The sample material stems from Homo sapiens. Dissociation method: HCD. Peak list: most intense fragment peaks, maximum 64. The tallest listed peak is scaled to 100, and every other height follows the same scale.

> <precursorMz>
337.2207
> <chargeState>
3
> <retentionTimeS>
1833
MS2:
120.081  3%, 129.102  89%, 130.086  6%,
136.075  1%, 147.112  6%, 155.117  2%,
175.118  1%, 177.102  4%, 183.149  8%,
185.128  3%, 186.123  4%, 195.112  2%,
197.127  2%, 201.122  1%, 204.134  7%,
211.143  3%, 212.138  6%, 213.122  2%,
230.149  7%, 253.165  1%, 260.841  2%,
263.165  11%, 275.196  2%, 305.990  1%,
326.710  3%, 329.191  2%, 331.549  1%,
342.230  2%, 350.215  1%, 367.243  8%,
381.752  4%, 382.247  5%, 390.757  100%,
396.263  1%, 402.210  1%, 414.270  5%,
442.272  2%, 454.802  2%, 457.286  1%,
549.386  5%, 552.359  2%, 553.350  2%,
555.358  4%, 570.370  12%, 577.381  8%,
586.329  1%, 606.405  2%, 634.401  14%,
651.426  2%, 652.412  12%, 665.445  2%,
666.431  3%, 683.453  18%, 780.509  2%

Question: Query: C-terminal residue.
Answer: It is lysine (K).

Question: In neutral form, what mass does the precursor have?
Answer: The expression (m/z − 1.00728) × 3 evaluates to 1008.640 Da.

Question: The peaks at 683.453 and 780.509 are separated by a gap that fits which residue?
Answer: The peaks are 97.056 apart, matching proline (P) with residue mass 97.053.

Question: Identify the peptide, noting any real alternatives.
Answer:
* TKPLRPLGK [confident]

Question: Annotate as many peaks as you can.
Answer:
129.102	y1-H2O
130.086	y1-NH3
147.112	y1
183.149	int. PL-CO
186.123	y2-H2O
204.134	y2
211.143	int. PL
212.138	b2-H2O
213.122	b2-NH3
230.149	b2
260.841	y7 3+
331.549	precursor-NH3 3+
342.230	y6 2+
367.243	int. PLR
382.247	y7-NH3 2+
390.757	y7 2+
414.270	y4
454.802	y8 2+
570.370	y5
577.381	int. PLRPL
634.401	int. PLRPLG
666.431	y6-NH3
683.453	y6
780.509	y7